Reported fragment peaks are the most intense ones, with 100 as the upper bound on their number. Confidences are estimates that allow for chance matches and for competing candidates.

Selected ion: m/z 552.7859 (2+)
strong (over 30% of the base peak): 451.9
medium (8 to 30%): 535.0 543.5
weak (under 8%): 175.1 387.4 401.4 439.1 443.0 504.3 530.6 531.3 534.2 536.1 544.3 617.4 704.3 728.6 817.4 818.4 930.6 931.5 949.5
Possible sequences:
1. SDERSELLR, 0.99
PTMs: none; Elemental formula: C44H77N15O18; Calculated monoisotopic mass: 1103.5571 Da; Precursor mass error: +0.1 ppm; Matched intensity: 79%; Bonds covered: 6 of 8; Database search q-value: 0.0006; Measured neutral mass: 1103.557 Da; Order taken from the database: S1-D2, S5-E6
Matched peaks: 387.4 is y(6)^2; 401.4 is y(3); 443.0 is y(7)-H2O^2; 451.9 is y(7)^2; 543.5 is prec-H2O^2; 617.4 is y(5); 704.3 is b(6); 817.4 is b(7); 930.6 is b(8); 931.5 is b(8)+i

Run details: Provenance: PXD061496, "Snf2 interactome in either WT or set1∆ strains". Derived from Saccharomyces cerevisiae. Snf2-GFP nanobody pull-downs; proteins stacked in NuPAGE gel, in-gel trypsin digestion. Recorded for this sample: material: Snf2-GFP affinity purification; extract: GFP nanobody pull-down, in-gel trypsin digest. Enzymatic digestion was performed using trypsin. Instrument for these spectra: Orbitrap Fusion. Low-resolution MS/MS; allow 0.5 m/z on fragment masses.